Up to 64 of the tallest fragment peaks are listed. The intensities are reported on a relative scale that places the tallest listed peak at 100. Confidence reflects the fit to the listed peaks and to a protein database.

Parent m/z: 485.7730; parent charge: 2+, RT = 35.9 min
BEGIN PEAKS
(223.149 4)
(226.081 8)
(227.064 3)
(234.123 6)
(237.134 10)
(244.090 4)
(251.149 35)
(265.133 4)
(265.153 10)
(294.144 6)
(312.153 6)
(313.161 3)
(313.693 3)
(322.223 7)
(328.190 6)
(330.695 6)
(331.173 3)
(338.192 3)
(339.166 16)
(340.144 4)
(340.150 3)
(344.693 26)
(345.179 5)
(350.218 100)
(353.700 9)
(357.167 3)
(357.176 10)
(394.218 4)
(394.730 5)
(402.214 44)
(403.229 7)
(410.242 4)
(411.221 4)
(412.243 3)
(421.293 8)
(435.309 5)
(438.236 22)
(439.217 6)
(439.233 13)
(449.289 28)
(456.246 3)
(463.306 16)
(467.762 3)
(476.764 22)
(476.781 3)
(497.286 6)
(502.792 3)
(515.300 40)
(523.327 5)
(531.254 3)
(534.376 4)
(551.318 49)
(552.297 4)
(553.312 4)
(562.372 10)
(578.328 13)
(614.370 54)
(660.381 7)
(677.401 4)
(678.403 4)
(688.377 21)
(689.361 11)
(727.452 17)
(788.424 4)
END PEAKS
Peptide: QDIVLHVF [0.99]
Mods: none
Molecular formula: C46H71N11O12
Calculated monoisotopic mass: 969.5284 Da
Mass error: +3.2 ppm
Share of listed intensity explained: 77%
Bonds covered: 6 of 7
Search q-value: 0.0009
From protein: F-box/LRR-repeat protein 3 (Fbxl3, Q8C4V4)
Neutral mass: 969.531 Da
Residues the ladder does not order: Q1-D2
Matched peaks: {"y2": 265.153, "y3": 402.214, "y4": 515.300, "y5": 614.370, "y6": 727.452, "b2": 244.090, "b3": 357.176, "b4": 456.246, "b6++": 353.700, "b7++": 403.229, "y4-H2O": 497.286, "b2-H2O": 226.081, "b2-NH3": 227.064, "b3-H2O": 339.166, "b3-NH3": 340.150, "b4-H2O": 438.236, "b4-NH3": 439.217, "b5-H2O": 551.318, "b5-NH3": 552.297, "b6-H2O": 688.377, "b6-NH3": 689.361, "b6-H2O++": 344.693, "b6-NH3++": 345.179, "b7-NH3": 788.424, "prec-H2O++": 476.764, "internal HV": 237.134, "internal LH": 251.149, "internal VLH": 350.218, "internal VLHV": 449.289, "internal IVLH": 463.306}

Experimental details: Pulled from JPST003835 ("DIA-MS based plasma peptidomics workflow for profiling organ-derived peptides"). The material is from Mus musculus. Sample details: material: plasma; extract: endogenous peptide extract. Which protease was used? None; the peptides were measured undigested. Mass spectrometer: timsTOF HT.